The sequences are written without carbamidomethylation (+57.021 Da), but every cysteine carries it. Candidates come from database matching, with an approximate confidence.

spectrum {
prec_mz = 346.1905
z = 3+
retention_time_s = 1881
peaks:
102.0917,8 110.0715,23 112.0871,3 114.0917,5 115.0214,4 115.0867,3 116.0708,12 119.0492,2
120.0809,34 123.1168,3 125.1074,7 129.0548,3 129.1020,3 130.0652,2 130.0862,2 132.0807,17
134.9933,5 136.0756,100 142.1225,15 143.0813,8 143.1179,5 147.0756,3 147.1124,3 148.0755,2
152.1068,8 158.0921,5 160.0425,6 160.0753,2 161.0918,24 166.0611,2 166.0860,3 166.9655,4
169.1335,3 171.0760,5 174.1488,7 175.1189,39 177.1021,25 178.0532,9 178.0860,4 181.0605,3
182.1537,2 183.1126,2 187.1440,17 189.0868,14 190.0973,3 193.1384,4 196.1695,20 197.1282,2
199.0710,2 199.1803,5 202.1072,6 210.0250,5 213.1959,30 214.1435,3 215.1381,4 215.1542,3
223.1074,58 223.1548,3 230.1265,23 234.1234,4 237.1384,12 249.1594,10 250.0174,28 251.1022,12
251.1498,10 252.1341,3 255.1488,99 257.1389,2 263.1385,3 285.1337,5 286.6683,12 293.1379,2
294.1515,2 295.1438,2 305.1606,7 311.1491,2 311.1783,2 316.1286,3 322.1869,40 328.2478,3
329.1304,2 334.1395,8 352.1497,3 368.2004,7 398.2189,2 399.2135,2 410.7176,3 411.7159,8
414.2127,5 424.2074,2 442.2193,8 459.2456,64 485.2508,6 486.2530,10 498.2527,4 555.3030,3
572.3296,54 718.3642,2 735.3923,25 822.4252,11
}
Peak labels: 110.0715 Imm-H | 112.0871 Imm-R-17 | 120.0809 Imm-F | 136.0756 Imm-Y | 158.0921 y1-17 | 161.0918 int(TS-28) | 171.0760 int(TS-18) | 175.1189 y1 | 187.1440 a2 | 189.0868 int(TS) | 197.1282 b2-18 | 215.1381 b2 | 223.1074 int(SY-28) | 223.1548 int(LH-28) | 230.1265 y3^2 | 251.1022 int(SY) | 251.1498 int(LH) | 257.1389 int(HF-28) | 285.1337 int(HF) | 286.6683 y4^2 | 305.1606 y2-17 | 322.1869 y2 | 334.1395 int(TSY-18) | 352.1497 int(TSY) | 368.2004 y5^2 | 398.2189 int(LHF) | 411.7159 y6^2 | 414.2127 int(YLH) | 442.2193 y3-17 | 459.2456 y3 | 555.3030 y4-17 | 572.3296 y4 | 718.3642 y5-17 | 735.3923 y5 | 822.4252 y6
Ranked matches:
#1 LTSYLHFR [99%]
Mods: none
Formula: C49H73N13O12
Mass error: -0.5 ppm
Backbone bonds with an ion: 6 of 7
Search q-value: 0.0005
Stretches of unproven order: L1-T2

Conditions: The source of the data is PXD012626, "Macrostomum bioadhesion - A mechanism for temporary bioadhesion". Origin (species): Macrostomum lignano. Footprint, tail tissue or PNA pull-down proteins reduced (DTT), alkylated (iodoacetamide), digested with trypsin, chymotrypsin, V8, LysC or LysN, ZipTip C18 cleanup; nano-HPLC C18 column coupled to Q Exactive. Recorded for this sample: strain: DV1; material: adhesive footprints. Digestion protease: trypsin. Which instrument and fragmentation? Q Exactive and HCD.